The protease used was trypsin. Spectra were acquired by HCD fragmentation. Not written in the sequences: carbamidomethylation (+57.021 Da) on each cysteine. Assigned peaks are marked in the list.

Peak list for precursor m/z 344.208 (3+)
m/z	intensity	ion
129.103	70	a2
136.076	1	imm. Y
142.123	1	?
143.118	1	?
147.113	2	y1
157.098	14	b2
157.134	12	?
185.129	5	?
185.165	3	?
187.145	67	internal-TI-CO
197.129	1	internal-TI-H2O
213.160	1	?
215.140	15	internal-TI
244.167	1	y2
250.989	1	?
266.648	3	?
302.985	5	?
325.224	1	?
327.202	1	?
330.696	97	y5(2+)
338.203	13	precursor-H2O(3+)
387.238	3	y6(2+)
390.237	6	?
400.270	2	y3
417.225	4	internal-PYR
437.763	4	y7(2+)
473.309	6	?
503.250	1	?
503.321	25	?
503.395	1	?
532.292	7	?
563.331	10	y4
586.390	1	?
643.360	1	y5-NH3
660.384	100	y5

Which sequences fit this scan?
GVTIPYRPK
Probability correct: 0.99